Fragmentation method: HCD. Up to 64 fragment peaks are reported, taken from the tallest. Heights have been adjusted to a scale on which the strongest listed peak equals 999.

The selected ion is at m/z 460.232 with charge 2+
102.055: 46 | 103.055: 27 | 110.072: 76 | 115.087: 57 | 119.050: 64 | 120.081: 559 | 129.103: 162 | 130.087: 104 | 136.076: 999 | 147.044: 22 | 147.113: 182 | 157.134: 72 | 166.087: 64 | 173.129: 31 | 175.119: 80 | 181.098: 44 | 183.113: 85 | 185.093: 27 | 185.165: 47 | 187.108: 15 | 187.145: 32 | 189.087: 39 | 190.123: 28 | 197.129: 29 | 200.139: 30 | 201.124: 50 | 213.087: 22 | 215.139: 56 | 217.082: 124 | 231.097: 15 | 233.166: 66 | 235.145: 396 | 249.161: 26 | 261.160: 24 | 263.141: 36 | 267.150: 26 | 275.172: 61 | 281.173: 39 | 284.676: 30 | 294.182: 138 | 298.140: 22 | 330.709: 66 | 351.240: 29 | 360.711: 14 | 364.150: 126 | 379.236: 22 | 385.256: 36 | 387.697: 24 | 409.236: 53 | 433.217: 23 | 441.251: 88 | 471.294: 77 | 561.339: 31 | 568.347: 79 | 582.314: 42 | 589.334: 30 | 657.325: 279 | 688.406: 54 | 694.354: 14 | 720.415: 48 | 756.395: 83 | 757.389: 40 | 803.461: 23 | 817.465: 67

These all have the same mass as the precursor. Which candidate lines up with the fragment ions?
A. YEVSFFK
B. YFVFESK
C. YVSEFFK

Candidate C, YVSEFFK.

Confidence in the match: fairly confident, 95%
Assignments: imm. E at 102.06, imm. F at 120.08, y1-H2O at 129.10, y1-NH3 at 130.09, imm. Y at 136.08, y1 at 147.11, int VS at 187.11, int SE-CO at 189.09, int SE at 217.08, a2 at 235.15, b2 at 263.14, y2 at 294.18, int SEF at 364.15, y3 at 441.25, y5 at 657.33, y6 at 756.40